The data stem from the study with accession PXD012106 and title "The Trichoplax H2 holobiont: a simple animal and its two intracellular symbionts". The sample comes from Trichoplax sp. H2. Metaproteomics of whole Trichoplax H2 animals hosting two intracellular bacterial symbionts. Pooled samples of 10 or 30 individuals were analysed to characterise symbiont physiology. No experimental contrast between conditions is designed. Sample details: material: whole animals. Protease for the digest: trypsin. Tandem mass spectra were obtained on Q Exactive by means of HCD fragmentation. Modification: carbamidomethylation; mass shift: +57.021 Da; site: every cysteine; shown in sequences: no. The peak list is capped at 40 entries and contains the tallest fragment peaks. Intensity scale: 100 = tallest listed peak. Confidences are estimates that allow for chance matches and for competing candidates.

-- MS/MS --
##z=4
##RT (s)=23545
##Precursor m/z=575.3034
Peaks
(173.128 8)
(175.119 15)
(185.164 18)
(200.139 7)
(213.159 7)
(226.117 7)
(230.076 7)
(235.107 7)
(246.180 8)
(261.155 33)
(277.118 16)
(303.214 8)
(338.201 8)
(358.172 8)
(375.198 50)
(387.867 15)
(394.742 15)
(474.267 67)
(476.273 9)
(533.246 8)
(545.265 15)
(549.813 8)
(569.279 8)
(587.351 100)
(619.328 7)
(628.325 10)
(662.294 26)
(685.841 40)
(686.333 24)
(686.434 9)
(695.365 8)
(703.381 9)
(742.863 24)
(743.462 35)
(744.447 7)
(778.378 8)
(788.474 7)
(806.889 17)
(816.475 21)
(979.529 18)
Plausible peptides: {"RKDGVFIYFEDNAGVIVNNK": "near certain, 99%"}
Calculated mass: 2297.1804 Da | Bond coverage: 12 of 19 | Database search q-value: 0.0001 | Stretches of unproven order: R1-F6, F9-E10, N19-K20
Peaks accounted for:
m/z 587.351: y5
m/z 474.267: y4
m/z 375.198: y3
m/z 685.841: b11²⁺
m/z 261.155: y2
m/z 742.863: b12²⁺
m/z 816.475: b7
m/z 185.164: int(VI-CO)
m/z 979.529: b8
m/z 806.889: b14²⁺
m/z 277.118: int(FE)
m/z 628.325: b10²⁺
m/z 703.381: b6
m/z 778.378: b13²⁺
m/z 358.172: y3-NH3
m/z 230.076: int(DN)
m/z 788.474: a7
m/z 213.159: int(VI)
m/z 619.328: b10-H2O²⁺